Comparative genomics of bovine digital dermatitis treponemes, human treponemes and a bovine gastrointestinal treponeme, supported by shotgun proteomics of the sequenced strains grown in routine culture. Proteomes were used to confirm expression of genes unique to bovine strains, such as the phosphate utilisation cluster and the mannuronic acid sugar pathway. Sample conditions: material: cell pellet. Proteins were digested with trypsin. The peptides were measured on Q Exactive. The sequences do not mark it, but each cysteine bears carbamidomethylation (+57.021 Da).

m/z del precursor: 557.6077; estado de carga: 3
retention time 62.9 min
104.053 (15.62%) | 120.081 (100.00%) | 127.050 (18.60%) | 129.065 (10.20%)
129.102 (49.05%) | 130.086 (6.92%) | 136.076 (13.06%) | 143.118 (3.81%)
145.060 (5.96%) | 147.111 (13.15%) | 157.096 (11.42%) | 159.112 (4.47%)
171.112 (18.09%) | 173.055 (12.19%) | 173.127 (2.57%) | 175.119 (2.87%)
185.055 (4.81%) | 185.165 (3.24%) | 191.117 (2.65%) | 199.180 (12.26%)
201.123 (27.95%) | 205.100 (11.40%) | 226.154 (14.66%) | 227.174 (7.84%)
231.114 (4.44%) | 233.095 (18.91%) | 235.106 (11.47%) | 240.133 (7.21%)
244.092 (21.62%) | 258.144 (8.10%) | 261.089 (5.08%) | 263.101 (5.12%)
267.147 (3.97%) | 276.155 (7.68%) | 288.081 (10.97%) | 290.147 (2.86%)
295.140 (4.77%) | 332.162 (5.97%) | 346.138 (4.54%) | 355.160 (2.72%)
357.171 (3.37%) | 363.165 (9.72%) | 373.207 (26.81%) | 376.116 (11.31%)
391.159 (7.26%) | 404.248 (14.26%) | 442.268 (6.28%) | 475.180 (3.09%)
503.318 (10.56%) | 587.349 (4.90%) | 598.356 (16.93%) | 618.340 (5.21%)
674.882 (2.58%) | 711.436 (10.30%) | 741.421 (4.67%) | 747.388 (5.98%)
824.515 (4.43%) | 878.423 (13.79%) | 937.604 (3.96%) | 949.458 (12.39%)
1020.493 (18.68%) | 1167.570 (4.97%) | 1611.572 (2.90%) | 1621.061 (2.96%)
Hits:
1. IGADFFAAMEDVKEK (99%)
Theoretical neutral mass: 1669.8022 Da | Error: -0.5 ppm
Fragment ions:
y1 +K 147.111
y2 +E 276.155
y3 +K 404.248
y4 +V 503.318
y5 +D 618.340
y6 +E 747.388
y7 +M 878.423
y8 +A 949.458
y9 +A 1020.493
y10 +F 1167.570
b2 +IG 171.112
b4 +AD 357.171
y1-H2O 129.102
y1-NH3 130.086
y2-H2O 258.144
a2 143.118
internal-GAD 244.092
internal-FAA 290.147
internal-MED 376.116
internal-GADF 391.159
internal-MEDV 475.180
M immonium 104.053
F immonium 120.081